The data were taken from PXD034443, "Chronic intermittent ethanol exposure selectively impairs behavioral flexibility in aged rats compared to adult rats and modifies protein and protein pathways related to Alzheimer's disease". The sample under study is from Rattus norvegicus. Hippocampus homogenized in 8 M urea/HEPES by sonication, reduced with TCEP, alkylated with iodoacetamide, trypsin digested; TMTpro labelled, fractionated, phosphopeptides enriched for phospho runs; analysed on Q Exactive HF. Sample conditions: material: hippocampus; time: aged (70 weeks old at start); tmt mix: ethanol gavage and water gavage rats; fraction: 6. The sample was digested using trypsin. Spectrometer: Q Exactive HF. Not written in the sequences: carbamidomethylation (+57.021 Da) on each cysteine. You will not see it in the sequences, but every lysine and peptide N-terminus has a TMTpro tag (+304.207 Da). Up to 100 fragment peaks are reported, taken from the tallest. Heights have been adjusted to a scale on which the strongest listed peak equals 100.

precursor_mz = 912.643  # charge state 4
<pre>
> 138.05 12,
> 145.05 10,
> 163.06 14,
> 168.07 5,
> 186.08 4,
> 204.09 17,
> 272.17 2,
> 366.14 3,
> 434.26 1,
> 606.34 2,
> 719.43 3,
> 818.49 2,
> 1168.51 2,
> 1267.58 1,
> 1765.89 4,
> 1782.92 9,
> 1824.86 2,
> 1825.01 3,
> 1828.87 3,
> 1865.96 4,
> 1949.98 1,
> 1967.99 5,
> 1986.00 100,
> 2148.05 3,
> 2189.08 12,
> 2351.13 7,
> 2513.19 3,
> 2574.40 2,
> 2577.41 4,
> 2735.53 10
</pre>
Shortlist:
- EATIVGEN[+1864.6342]ETYPR	very likely
PTMs: an N-glycan of composition HexNAc2Hex9 on N8 | Formula: C141[13C]7H240N20[15N]2O82 | Monoisotopic mass: 3646.5462 Da | Share of listed intensity explained: 73% | Bond coverage: 5 of 12 | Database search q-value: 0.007 | Precursor neutral mass: 3646.543 Da
Matched peaks:
272.17 → y2 +PR
434.26 → b1 +E
606.34 → b3 +AT
719.43 → b4 +I
818.49 → b5 +V
138.05 → oxonium HexNAc fragment
168.07 → oxonium HexNAc-2H2O
186.08 → oxonium HexNAc-H2O
204.09 → oxonium HexNAc
366.14 → oxonium HexHexNAc
1782.92 → Y0
1986.00 → Y1
2189.08 → Y2
2351.13 → Y3
2513.19 → Y4